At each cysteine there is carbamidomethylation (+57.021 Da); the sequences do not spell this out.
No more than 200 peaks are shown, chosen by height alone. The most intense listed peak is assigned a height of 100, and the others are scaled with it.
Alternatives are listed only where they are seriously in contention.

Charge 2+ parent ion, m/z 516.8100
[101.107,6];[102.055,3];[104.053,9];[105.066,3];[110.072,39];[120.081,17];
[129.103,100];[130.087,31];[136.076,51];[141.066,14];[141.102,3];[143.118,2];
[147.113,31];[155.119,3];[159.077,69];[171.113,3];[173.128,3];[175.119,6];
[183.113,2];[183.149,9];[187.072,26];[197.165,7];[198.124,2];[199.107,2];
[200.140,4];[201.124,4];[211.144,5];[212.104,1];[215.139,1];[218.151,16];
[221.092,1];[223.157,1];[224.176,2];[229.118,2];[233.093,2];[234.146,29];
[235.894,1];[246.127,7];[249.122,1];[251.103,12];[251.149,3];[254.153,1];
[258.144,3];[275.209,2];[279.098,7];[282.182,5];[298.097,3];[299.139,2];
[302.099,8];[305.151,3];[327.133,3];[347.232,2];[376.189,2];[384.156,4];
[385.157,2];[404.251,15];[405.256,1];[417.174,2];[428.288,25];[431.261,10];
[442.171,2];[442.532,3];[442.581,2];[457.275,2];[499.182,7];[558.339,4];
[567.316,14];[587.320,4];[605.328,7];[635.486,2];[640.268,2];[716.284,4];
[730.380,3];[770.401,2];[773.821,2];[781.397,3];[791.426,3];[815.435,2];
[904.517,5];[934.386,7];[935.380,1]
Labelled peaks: y1-H2O (129.103), y1 (147.113), y1-NH3 (130.087), y4 (428.288), immonium F (120.081), y2 (218.151), b5 (605.328), a1 (101.107), int. PIA (282.182), y8 (904.517), y2-H2O (200.140), y2-NH3 (201.124), b5-H2O (587.320), y7 (791.426), int. LDF (376.189), b2-H2O (224.176)
Peptide call: KLDFTPIAK 0.99
Modified residues: none; Molecular formula: C49H81N11O13; Calculated mass: 1031.6015 Da; Precursor error: +3.8 ppm; Share of listed intensity explained: 37%; Bond coverage: 5 of 8; Stretches of unproven order: D3-T5, P6-I7
Likely co-fragmented peptide: DADYYGISK/2 at m/z 516.24, with b2 (187.072), y2 (234.146), b3 (302.099), y3 (347.232), y4 (404.251), y5 (567.316), y6 (730.380)

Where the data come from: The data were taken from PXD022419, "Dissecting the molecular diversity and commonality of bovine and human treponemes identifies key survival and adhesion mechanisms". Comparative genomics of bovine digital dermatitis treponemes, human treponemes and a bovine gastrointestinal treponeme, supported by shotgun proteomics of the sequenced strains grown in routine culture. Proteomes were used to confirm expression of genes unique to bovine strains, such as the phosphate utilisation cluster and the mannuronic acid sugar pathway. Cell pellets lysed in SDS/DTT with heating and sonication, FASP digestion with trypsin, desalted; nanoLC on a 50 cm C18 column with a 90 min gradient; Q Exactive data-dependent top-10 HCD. Conditions of this sample: material: cell pellet. The proteins underwent trypsin digestion. Source instrument: Q Exactive.